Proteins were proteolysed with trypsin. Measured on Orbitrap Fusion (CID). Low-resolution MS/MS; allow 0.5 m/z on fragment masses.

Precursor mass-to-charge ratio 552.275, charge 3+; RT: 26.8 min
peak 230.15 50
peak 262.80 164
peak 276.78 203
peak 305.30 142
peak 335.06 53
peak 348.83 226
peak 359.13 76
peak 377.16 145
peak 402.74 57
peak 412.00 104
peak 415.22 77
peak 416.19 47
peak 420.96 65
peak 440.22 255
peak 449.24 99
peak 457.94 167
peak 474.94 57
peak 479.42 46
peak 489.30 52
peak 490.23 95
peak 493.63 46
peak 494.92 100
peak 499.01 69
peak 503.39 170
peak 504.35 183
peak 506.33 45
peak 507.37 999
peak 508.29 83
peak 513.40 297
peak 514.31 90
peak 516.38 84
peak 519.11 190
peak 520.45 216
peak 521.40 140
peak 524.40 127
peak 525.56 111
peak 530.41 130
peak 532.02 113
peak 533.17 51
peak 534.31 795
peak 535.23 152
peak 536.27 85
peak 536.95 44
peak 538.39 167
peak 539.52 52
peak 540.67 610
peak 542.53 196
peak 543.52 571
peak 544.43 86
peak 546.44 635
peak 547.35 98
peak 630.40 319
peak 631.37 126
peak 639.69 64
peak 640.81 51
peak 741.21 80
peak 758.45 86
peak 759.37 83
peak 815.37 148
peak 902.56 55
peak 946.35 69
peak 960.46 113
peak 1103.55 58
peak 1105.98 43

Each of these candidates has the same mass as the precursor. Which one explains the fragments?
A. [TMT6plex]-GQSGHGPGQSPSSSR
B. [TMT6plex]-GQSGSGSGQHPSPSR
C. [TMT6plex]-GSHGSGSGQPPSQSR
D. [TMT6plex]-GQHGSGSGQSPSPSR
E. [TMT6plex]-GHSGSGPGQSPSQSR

Choice D ([TMT6plex]-GQHGSGSGQSPSPSR). Number of matched b and y ions: 7 for A, 4 for B, 3 for C, 16 for D and 2 for E.

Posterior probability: 99%
Matched peaks:
* 359.13 = y3
* 543.52 = y5
* 630.40 = y6
* 758.45 = y7
* 815.37 = y8
* 902.56 = y9
* 1103.55 = y12
* 415.22 = b2
* 276.78 = b3^2+
* 305.30 = b4^2+
* 348.83 = b5^2+
* 377.16 = b6^2+
* 420.96 = b7^2+
* 449.24 = b8^2+
* 513.40 = b9^2+
* 741.21 = b14^2+
* 534.31 = b3-H2O
* 412.00 = b7-H2O^2+
* 504.35 = b9-H2O^2+
* 546.44 = p-H2O^3+
* 535.23 = b3-H2O isotope
* 544.43 = y5 isotope
* 631.37 = y6 isotope